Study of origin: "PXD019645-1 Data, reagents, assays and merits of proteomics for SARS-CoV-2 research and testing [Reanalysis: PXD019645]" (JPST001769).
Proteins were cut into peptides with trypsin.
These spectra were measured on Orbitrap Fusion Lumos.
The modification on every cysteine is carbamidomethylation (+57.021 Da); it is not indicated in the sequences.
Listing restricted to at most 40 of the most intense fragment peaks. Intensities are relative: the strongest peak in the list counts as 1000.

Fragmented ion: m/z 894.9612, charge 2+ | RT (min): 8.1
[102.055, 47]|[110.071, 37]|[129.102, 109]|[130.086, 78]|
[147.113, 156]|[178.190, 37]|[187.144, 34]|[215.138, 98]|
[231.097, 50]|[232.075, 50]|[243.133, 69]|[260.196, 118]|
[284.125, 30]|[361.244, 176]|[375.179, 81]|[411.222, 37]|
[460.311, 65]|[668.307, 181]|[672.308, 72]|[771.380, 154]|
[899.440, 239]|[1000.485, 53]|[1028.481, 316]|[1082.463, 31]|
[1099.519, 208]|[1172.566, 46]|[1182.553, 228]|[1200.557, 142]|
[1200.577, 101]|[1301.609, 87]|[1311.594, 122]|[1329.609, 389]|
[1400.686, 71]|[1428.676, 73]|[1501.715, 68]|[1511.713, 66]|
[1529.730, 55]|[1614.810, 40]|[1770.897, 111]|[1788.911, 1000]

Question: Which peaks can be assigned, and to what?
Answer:
  147.113 y(1) +K
  260.196 y(2) +L
  361.244 y(3) +T
  460.311 y(4) +V
  375.179 b(3) +MSR
  672.308 b(6) +PEA
  771.380 b(7) +V
  899.440 b(8) +Q
  1028.481 b(9) +E
  1099.519 b(10) +A
  1329.609 b(12) +TE
  1428.676 b(13) +V
  1529.730 b(14) +T
  129.102 y(1)-18
  130.086 y(1)-17
  1182.553 b(11)-18
  1311.594 b(12)-18
  1511.713 b(14)-18
  1000.485 a(9)
  1301.609 a(12)
  1400.686 a(13)
  1788.911 parent
  187.144 internal TL-28
  215.138 internal TL
  231.097 internal TE
  102.055 Imm-E

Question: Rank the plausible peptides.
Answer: MSRPEAVQEATEVTLK
Assignment confidence: very high

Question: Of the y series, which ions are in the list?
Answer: y1, y2, y3 and y4.